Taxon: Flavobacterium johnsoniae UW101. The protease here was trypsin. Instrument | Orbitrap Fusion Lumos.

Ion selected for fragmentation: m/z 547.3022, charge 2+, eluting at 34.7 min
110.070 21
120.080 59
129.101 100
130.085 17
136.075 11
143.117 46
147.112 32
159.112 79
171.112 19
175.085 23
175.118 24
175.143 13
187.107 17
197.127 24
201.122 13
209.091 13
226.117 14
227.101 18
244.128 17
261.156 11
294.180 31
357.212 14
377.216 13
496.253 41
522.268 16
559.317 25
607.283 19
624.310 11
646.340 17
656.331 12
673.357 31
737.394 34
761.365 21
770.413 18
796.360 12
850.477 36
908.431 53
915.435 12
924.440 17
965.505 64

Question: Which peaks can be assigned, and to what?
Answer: 120.080 = immonium F, 129.101 = y1-H2O, 130.085 = y1-NH3, 147.112 = y1, 226.117 = b2-H2O, 227.101 = b2-NH3, 244.128 = b2, 294.180 = y2, 357.212 = b3, 496.253 = y3, 607.283 = y4-NH3, 624.310 = y4, 737.394 = y5, 850.477 = y6, 965.505 = y7

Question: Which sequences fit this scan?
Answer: KDILQW[Oxidation]FK
Estimated confidence: high, 90%